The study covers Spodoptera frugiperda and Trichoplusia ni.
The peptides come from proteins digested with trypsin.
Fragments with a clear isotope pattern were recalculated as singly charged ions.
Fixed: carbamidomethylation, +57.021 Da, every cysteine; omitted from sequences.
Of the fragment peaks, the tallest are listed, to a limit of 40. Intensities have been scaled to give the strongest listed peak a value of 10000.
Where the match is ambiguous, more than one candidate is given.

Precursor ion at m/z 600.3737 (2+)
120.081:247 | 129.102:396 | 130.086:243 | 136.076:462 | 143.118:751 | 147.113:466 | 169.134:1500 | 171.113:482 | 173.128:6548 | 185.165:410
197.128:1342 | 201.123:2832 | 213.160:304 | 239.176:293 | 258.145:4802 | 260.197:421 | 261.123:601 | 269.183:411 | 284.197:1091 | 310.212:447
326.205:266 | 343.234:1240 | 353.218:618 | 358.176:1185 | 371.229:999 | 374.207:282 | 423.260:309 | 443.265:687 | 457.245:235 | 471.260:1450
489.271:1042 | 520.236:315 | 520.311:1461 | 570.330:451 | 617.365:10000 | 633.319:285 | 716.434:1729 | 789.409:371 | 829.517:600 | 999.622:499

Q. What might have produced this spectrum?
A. SLGLIVPPYIK, probability 99%

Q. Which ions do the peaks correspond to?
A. 147.113 = y(1), 260.197 = y(2), 423.260 = y(3), 520.311 = y(4), 617.365 = y(5), 716.434 = y(6), 829.517 = y(7), 999.622 = y(9), 201.123 = b(2), 258.145 = b(3), 371.229 = b(4), 129.102 = y(1)-H2O, 130.086 = y(1)-NH3, 353.218 = b(4)-H2O, 173.128 = a(2), 343.234 = a(4), 143.118 = internal LG-CO, 169.134 = internal VP-CO, 171.113 = internal LG, 185.165 = internal IV-CO, 197.128 = internal VP, 213.160 = internal IV, 261.123 = internal PY, 284.197 = internal LGL, 310.212 = internal IVP, 358.176 = internal PPY, 374.207 = internal PYI, 457.245 = internal VPPY, 471.260 = internal PPYI, 136.076 = imm. Y

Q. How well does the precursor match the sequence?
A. The theoretical m/z is 600.3735, which gives an error of +0.3 ppm.

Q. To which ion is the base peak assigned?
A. For m/z 617.365, the assignment is y(5): the last 5 residues (PPYIK), charge 1+.